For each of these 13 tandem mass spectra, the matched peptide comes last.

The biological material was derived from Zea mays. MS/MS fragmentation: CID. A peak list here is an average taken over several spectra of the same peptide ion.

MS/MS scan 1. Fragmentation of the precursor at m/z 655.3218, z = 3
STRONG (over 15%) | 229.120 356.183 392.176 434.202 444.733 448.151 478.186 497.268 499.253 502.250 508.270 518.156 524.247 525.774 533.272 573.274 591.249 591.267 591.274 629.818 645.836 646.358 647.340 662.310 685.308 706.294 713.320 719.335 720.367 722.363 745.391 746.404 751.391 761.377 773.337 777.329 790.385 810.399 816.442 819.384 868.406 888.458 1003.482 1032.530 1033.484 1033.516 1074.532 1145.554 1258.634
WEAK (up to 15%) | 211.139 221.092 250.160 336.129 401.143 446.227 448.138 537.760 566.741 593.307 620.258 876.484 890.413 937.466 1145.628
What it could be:
1. VEYGDAAIAADPAGAHVISH (prob. 90%)
Fragment annotation: {"221.092": "int. YG", "229.120": "b2", "356.183": "y3", "392.176": "b3", "434.202": "int. PAGAH", "444.733": "y9^2", "502.250": "y10^2", "533.272": "int. PAGAHV", "537.760": "y11^2", "573.274": "y12^2", "629.818": "y13^2", "706.294": "b7", "720.367": "y7", "819.384": "b8", "868.406": "y18^2", "888.458": "y9", "890.413": "b9", "1003.482": "y10", "1074.532": "y11", "1145.554": "y12", "1258.634": "y13"}

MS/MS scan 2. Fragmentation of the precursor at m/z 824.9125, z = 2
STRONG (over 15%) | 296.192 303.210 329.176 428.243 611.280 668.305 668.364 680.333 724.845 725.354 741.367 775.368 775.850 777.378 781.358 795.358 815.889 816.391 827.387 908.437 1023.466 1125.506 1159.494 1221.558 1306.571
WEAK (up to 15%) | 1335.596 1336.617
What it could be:
1. VTLNPTDLDDFDKR (prob. 99%)
Fragment annotation: {"296.192": "b3-18", "303.210": "y2", "329.176": "int. TLN", "428.243": "b4", "611.280": "y10^2", "668.305": "y11^2", "680.333": "y5", "724.845": "y12^2", "725.354": "y12^2 13C", "741.367": "b7", "775.368": "y13^2", "795.358": "y6", "815.889": "parent-18^2", "816.391": "parent-17^2", "908.437": "y7", "1023.466": "y8", "1221.558": "y10", "1335.596": "y11", "1336.617": "y11 13C"}

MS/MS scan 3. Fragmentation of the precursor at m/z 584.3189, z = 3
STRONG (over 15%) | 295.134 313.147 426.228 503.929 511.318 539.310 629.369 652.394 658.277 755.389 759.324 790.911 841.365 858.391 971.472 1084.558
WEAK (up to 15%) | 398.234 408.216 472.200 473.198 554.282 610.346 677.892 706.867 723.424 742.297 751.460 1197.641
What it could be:
1. VAAPGGTIIIVTWC[+57.0215]HR (prob. 99%)
Fragment annotation: {"313.147": "int. PGGT", "426.228": "int. PGGTI", "472.200": "y3", "503.929": "y13^3", "539.310": "int. PGGTII", "554.282": "b7", "658.277": "y4", "706.867": "y12^2", "742.297": "y5-17", "755.389": "y13^2", "759.324": "y5", "790.911": "y14^2", "841.365": "y6-17", "858.391": "y6", "971.472": "y7", "1084.558": "y8", "1197.641": "y9"}

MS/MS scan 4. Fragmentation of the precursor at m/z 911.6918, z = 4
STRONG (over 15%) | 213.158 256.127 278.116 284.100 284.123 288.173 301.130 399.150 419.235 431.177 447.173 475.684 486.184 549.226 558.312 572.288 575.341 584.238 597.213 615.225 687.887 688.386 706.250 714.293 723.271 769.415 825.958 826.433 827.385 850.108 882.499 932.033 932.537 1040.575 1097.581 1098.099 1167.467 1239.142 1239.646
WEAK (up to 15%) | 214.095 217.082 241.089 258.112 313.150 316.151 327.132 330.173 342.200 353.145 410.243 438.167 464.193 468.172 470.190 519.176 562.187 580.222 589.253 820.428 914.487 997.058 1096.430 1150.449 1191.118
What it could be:
1. WNYDGSSTGQAPGEDSEVILYPQAIFKDPFRR (prob. 90%)
Fragment annotation: {"213.158": "int. VI", "217.082": "int. SE", "278.116": "int. NY", "284.100": "b2-17", "284.123": "int. PGE", "288.173": "y4^2", "301.130": "b2", "316.151": "int. SEV", "342.200": "int. EVI", "399.150": "int. PGED", "410.243": "int. PQAI", "431.177": "int. DSEV", "464.193": "b3", "486.184": "int. PGEDS", "558.312": "y4-17", "562.187": "b4-17", "575.341": "y4", "615.225": "int. PGEDSE", "687.887": "y11^2", "688.386": "y11^2 13C", "706.250": "b6-17", "723.271": "b6", "769.415": "y12^2", "825.958": "y13^2", "826.433": "y21^3", "850.108": "y22^3", "882.499": "y14^2", "932.033": "y15^2", "932.537": "y15^2 13C", "1096.430": "b10", "1097.581": "y18^2", "1098.099": "y18^2 13C", "1150.449": "b11-17", "1167.467": "b11", "1239.142": "y21^2", "1239.646": "y21^2 13C"}

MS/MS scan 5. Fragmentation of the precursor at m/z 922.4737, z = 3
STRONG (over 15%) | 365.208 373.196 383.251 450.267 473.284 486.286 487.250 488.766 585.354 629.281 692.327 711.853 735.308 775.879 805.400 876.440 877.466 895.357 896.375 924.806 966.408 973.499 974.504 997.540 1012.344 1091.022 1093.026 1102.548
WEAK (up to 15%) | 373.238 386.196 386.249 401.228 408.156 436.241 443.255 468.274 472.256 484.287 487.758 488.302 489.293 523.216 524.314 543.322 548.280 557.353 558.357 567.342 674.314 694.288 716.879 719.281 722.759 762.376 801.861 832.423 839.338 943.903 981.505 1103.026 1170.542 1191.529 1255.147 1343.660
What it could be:
1. VTTVALPDLSYDFGALEPAISGEIMR (prob. 90%)
Fragment annotation: {"373.196": "int. TTVA", "373.238": "a4", "401.228": "b4", "472.256": "b5", "487.250": "y9^2", "487.758": "y9^2 13C", "548.280": "y4", "557.353": "a6", "567.342": "b6-18", "585.354": "b6", "674.314": "y6-18", "692.327": "y6", "805.400": "y7", "876.440": "y8", "973.499": "y9", "997.540": "b10", "1091.022": "y20^2", "1102.548": "y10", "1343.660": "y13"}

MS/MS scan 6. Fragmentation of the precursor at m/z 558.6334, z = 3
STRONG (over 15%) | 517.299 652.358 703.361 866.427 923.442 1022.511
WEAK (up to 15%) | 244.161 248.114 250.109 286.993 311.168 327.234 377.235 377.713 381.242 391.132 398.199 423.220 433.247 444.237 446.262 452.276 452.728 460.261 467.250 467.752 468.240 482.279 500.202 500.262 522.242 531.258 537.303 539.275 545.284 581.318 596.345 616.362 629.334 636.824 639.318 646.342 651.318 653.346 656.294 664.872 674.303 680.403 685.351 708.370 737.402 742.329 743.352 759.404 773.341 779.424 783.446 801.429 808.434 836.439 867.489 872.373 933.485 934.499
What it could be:
1. VLAAPAEVGYGEATAVR (prob. 99%)
Fragment annotation: {"311.168": "int. AAPA", "446.262": "y4", "452.276": "b5", "500.262": "y5-17", "517.299": "y5", "646.342": "y6", "651.318": "y13-18^2", "652.358": "b7", "685.351": "y7-18", "703.361": "y7", "808.434": "b9", "866.427": "y8", "923.442": "y9", "1022.511": "y10"}

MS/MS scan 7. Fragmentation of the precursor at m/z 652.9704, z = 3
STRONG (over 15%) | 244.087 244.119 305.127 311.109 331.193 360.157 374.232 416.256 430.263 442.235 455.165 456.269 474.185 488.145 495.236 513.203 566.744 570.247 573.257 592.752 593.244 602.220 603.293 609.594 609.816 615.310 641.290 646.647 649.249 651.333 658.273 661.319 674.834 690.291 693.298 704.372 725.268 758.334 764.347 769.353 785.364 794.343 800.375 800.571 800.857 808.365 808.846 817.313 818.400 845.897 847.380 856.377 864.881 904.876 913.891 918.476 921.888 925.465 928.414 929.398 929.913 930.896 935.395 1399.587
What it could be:
1. VENVMSLHSANDDDVPSK (prob. 90%)
Fragment annotation: {"331.193": "y3", "430.263": "y4", "442.235": "b4", "573.257": "b5", "592.752": "y11^2", "593.244": "y11^2 13C", "758.334": "y14^2", "856.377": "y16-17^2", "864.881": "y16^2", "929.398": "y17^2", "929.913": "y17^2 13C"}

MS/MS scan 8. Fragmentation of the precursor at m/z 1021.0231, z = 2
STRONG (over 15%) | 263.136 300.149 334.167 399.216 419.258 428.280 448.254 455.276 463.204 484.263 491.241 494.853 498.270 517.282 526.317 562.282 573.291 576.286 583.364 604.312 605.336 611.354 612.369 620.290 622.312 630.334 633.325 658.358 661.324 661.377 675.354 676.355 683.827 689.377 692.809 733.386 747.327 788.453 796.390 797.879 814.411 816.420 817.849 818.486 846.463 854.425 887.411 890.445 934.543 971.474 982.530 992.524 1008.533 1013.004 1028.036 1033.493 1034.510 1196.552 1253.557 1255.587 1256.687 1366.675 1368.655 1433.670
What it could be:
1. VYAIDLIGYGYSDKPNPR (prob. 99%)
Fragment annotation: {"263.136": "b2", "300.149": "int. AID", "334.167": "b3", "399.216": "int. DLIG", "455.276": "int. IDLI", "562.282": "b5", "611.354": "y5", "675.354": "b6", "683.827": "y12^2", "788.453": "b7", "796.390": "y7-17", "797.879": "y14^2", "854.425": "y15^2", "971.474": "y17^2", "1008.533": "b9", "1033.493": "y9", "1034.510": "y9 13C", "1196.552": "y10", "1253.557": "y11", "1366.675": "y12"}

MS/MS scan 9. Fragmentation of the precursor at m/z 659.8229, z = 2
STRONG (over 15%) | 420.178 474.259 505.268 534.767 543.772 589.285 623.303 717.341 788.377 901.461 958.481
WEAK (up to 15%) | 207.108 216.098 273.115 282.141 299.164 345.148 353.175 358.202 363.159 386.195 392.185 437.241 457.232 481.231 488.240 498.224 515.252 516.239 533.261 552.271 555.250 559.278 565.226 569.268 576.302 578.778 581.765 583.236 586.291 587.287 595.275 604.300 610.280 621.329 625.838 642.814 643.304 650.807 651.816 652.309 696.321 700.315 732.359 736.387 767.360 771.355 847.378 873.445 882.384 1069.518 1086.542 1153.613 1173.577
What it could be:
1. VGSDSHLADVYR (prob. 90%)
Fragment annotation: {"437.241": "y3", "552.271": "y4", "555.250": "a6", "565.226": "b6-18", "581.765": "y10^2", "583.236": "b6", "610.280": "y11^2", "623.303": "y5", "650.807": "parent-18^2", "696.321": "b7", "736.387": "y6", "767.360": "b8", "873.445": "y7", "882.384": "b9"}

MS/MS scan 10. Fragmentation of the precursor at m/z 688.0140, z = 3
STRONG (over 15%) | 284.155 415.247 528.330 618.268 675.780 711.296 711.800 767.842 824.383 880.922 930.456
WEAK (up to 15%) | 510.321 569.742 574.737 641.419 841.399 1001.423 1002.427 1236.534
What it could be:
1. TTVLILADPHC[+57.0215]SYEVTSR (prob. 99%)
Fragment annotation: {"284.155": "b3-18", "415.247": "b4", "510.321": "b5-18", "528.330": "b5", "569.742": "y9^2", "618.268": "y10^2", "641.419": "b6", "675.780": "y11^2", "711.296": "y12^2", "711.800": "y12^2 13C", "767.842": "y13^2", "824.383": "y14^2", "841.399": "y7", "880.922": "y15^2", "930.456": "y16^2", "1001.423": "y8", "1002.427": "y8 13C"}

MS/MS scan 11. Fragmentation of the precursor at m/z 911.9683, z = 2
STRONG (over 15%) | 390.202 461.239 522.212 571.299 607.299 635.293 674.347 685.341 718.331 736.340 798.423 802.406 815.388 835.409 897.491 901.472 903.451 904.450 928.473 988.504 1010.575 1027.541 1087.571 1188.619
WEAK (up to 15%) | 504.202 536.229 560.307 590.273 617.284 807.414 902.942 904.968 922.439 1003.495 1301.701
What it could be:
1. YGVSDITVSVQNVASQR (prob. 99%)
Fragment annotation: {"390.202": "y3", "461.239": "y4", "504.202": "b5-18", "522.212": "b5", "560.307": "y5", "607.299": "a6", "617.284": "b6-18", "635.293": "b6", "674.347": "y6", "718.331": "b7-18", "736.340": "b7", "802.406": "y7", "807.414": "a8", "835.409": "b8", "901.472": "y8", "902.942": "parent-18^2", "903.451": "parent-18^2 13C", "922.439": "b9", "988.504": "y9", "1003.495": "b10-18", "1087.571": "y10", "1188.619": "y11", "1301.701": "y12"}

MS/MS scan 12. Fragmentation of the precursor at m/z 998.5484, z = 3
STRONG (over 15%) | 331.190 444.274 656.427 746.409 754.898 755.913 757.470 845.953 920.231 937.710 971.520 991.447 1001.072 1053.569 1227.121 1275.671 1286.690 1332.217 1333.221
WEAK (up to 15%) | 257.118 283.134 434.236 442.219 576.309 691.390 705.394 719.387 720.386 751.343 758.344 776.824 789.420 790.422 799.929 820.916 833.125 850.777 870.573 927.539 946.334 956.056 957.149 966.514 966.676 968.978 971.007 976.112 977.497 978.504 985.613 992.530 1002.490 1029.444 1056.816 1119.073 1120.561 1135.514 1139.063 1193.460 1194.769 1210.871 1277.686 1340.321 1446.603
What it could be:
1. VRPFLPGQASPSTVASIDEGNITLVIPSK (prob. 90%)
Fragment annotation: {"257.118": "int. GQA", "283.134": "int. PGQ", "331.190": "y3", "444.274": "y4", "656.427": "y6", "691.390": "y13-17^2", "719.387": "b14^2", "746.409": "b15-17^2", "754.898": "b15^2", "757.470": "y7", "789.420": "b16-18^2", "845.953": "b17-18^2", "870.573": "y8", "966.514": "b9", "971.007": "y19^2", "971.520": "y19^2 13C", "992.530": "parent-18^3", "1053.569": "b10", "1119.073": "b22^2", "1275.671": "b25^2", "1332.217": "b26^2"}

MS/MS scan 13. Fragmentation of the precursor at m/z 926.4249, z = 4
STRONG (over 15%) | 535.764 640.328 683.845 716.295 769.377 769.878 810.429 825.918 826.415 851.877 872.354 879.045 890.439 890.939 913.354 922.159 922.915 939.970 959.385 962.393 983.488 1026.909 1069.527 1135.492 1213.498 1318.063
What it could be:
1. WLHSHLHASPLSGNLEVSC[+57.0215]FGGDELSDSGDHWR (prob. 90%)
Fragment annotation: {"640.328": "b11^2", "683.845": "b12^2", "769.377": "b14^2", "769.878": "b14^2 13C", "825.918": "b15^2", "826.415": "b15^2 13C", "872.354": "y7", "890.439": "b16^2", "890.939": "b16^2 13C", "922.159": "parent-17^4", "939.970": "b17^2", "959.385": "y8", "962.393": "y17^2", "983.488": "b18^2", "1026.909": "y18^2", "1069.527": "b9"}